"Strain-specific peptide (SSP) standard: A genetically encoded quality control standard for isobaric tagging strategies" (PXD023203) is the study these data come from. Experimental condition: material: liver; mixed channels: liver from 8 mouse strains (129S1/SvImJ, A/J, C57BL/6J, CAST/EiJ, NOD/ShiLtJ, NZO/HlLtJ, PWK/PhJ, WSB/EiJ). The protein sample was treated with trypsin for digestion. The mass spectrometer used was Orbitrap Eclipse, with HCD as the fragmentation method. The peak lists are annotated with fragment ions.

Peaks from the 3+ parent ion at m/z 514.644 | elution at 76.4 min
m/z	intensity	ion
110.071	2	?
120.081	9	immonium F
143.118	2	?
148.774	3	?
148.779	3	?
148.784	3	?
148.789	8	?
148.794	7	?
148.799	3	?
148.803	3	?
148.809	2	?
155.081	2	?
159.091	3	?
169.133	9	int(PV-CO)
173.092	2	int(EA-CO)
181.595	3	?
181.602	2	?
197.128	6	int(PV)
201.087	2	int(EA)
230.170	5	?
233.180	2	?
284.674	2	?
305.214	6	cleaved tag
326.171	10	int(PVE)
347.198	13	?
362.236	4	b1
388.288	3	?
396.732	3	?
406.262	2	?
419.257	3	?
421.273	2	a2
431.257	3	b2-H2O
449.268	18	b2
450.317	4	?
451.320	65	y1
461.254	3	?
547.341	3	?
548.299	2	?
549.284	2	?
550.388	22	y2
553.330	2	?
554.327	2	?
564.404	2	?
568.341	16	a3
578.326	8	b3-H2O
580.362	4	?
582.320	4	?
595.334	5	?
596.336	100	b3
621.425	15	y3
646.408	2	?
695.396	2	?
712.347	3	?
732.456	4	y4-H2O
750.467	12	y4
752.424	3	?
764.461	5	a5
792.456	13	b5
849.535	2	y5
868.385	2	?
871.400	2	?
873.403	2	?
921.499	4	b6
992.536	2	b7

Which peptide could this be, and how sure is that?
[TMTpro]-GSFPVEAVK[TMTpro] (confidence 99%)

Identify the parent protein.
Pyruvate kinase PKLR (Pklr, P53657), residues 411 to 419.

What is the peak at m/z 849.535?
m/z 849.535 is y5: the last 5 residues (VEAVK), charge 1+.